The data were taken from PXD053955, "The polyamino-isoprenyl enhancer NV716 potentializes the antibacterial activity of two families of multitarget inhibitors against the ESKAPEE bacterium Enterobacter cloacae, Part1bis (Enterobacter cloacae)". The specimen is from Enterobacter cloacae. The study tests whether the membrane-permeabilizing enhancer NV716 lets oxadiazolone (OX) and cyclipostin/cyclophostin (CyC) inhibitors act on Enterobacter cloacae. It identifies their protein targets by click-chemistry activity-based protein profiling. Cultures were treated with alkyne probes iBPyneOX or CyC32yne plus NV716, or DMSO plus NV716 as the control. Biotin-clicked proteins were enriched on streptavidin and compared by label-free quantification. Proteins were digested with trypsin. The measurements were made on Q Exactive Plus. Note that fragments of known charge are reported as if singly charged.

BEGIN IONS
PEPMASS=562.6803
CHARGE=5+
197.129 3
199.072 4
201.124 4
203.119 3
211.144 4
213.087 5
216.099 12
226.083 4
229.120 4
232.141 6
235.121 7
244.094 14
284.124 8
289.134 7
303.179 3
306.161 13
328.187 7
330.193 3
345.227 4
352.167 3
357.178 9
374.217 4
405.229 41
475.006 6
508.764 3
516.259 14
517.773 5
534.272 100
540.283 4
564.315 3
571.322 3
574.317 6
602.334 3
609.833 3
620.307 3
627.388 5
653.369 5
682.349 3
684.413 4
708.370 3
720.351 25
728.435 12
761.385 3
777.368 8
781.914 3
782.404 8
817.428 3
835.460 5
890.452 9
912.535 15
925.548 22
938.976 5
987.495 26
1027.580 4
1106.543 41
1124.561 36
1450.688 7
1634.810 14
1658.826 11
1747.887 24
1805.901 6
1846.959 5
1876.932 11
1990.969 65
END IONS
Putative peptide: NELALHSKEELEQHFANVWEVMR (very high, 99%)
Elemental formula: C124H189N35O38S
Calculated monoisotopic mass: 2808.3653 Da
Error: -0.1 ppm
Explained intensity: 50%
Bond coverage: 12 of 22
Fragment assignments: int(EV-CO) = 201.124 | y3++ = 203.119 | a2 = 216.099 | b2-H2O = 226.083 | int(EV) = 229.120 | b2 = 244.094 | y2-NH3 = 289.134 | y2 = 306.161 | y5-NH3++ = 352.167 | b3 = 357.178 | y3 = 405.229 | y4-H2O = 516.259 | y4 = 534.272 | y16+++ = 682.349 | y5 = 720.351 | b13++ = 761.385 | b16++ = 938.976 | b14 = 1658.826 | b15 = 1805.901 | b16 = 1876.932 | b17 = 1990.969